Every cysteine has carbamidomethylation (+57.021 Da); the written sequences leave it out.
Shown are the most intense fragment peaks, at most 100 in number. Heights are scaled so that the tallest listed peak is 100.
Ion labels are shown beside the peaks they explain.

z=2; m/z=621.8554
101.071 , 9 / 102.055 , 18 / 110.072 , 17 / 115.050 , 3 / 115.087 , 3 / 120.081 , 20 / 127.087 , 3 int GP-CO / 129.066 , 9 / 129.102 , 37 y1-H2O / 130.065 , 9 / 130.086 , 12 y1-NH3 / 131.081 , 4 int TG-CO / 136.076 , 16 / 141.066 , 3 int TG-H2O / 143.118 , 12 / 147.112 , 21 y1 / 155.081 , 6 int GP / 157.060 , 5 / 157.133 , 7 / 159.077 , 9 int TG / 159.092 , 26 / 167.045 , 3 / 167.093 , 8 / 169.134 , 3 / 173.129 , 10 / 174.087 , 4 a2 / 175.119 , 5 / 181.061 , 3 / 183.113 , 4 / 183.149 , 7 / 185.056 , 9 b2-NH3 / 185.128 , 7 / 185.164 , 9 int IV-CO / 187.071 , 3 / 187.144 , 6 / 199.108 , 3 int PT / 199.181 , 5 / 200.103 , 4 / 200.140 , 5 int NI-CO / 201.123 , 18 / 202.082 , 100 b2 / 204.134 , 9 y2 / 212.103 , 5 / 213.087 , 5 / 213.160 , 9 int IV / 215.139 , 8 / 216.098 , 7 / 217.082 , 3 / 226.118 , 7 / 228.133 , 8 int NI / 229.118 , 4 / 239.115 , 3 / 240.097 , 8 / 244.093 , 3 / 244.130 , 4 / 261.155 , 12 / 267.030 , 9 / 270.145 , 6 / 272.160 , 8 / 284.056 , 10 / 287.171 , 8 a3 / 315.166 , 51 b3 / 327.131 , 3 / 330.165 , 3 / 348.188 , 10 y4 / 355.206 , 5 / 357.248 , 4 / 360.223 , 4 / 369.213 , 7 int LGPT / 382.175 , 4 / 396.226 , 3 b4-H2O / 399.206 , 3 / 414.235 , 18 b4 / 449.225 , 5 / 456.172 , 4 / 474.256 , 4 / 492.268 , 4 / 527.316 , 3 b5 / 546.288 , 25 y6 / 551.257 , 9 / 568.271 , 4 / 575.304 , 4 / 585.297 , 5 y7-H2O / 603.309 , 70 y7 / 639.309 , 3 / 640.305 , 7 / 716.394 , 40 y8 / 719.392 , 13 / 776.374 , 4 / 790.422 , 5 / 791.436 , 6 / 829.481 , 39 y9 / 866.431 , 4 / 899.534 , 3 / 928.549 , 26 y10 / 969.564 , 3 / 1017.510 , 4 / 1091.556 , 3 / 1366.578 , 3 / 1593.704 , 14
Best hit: SNIVLLGPTGSGK [98%]
PTMs: none
Formula: C54H95N15O18
Calculated mass: 1241.6980 Da
Error: -1.4 ppm
Matched intensity: 54%
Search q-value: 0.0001

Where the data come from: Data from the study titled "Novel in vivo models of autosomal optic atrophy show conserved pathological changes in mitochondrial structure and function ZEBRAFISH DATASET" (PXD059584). organism=Danio rerio. Sample details: material: larval heads. Enzyme used for proteolysis: trypsin. MS instrument: Q Exactive. Where isotope peaks gave a fragment's charge, it was converted to its singly charged m/z.